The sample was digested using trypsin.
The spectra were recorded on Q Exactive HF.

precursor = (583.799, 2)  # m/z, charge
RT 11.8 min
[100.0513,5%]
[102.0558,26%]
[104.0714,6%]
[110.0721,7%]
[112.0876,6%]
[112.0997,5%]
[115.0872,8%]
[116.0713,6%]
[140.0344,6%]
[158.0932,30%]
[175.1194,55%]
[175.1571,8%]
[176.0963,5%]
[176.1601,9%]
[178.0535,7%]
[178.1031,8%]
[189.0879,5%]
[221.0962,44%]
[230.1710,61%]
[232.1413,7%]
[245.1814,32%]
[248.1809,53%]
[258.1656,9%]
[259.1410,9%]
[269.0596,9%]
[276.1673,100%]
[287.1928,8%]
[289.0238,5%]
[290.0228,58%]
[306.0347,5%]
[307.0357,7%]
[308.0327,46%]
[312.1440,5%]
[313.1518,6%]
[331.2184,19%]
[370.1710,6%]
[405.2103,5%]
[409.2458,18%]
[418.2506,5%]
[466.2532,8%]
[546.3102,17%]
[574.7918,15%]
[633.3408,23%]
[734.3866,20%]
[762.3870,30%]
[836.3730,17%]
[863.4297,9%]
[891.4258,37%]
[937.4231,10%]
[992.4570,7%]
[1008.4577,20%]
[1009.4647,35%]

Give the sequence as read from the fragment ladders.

Precursor record: m/z 583.799 | charge 2+ | neutral mass 1165.583 Da.

y-ion series, C-terminus onward, starting at 19.018 (water plus a proton):
y1 175.1194: +156.1016 = R
y2 276.1673: +101.0479 = T
y3 405.2103: +129.0430 = E
y(n) 836.3730: +431.1627 = unidentified residues
Taking the last y ion from MH+ leaves 330.22 = T with the terminal +229.16

We read the b series from the N-terminus, starting from a proton (1.007):
b1 331.2184: +330.2111 = T with the terminal +229.16
b2 418.2506: +87.0322 = S
b3 546.3102: +128.0596 = Q
b4 633.3408: +87.0306 = S
b5 762.3870: +129.0462 = E
b6 891.4258: +129.0388 = E
The whole peptide (MH+ - H2O) lies 257.15 above the last b ion, matching possibly R + T (order not shown)

Answer: the peptide is [TMT6plex]-TSQSEETR, with calculated mass 1165.578 Da.

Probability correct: 99%
Fragment assignments:
175.1194,y1 +R
276.1673,y2 +T
405.2103,y3 +E
836.3730,y7
331.2184,b1 +[TMT6plex]-T
418.2506,b2 +S
546.3102,b3 +Q
633.3408,b4 +S
762.3870,b5 +E
891.4258,b6 +E
158.0932,y1-NH3
259.1410,y2-NH3
734.3866,a5
863.4297,a6
574.7918,prec-H2O++
102.0558,Imm-E
112.0876,Imm-R-NH3
230.1710,whole tag